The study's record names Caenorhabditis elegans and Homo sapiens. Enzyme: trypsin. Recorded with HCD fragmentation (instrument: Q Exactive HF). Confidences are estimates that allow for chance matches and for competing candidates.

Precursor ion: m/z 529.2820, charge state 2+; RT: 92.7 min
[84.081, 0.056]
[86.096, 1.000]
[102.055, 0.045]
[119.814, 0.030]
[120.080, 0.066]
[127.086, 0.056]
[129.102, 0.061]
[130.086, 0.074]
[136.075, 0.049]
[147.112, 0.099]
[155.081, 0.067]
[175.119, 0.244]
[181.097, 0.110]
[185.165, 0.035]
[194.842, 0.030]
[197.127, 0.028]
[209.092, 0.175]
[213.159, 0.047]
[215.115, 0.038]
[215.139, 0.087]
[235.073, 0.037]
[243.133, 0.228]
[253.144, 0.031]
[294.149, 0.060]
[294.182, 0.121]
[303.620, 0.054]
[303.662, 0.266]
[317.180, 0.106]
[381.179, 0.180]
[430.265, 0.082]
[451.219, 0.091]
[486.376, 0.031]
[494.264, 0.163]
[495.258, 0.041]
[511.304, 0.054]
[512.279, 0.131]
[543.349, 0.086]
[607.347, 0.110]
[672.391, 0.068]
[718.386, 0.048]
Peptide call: [-17.0265]-QPIELLSM[+15.9949]K
Match confidence: 99%
PTMs: cyclisation to pyroglutamate on the N-terminus and oxidation on M8
Theoretical neutral mass: 1056.5525 Da
Cleavages seen: 6 of 8
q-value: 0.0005
From protein: Pre-mRNA-splicing factor SPF27 (BCAS2, O75934)
Position in protein: 77-85
Organism: Homo sapiens
Precursor neutral mass: 1056.549 Da
Order not shown by the fragments: Q1-P2, I3-E4
Fragment annotation: 147.112 y1, 294.149 y2, 381.179 y3, 494.264 y4, 607.347 y5, 209.092 b2, 451.219 b4, 129.102 y1-H2O, 130.086 y1-NH3, 317.180 y3-CH4SO, 430.265 y4-CH4SO, 543.349 y5-CH4SO, 672.391 y6-CH4SO, 718.386 y6-H2O, 181.097 a2, 294.182 a3, 215.139 int IE-CO, 235.073 int SM[+15.9949], 243.133 int IE, 84.081 imm K-NH3, 86.096 imm L/I, 102.055 imm E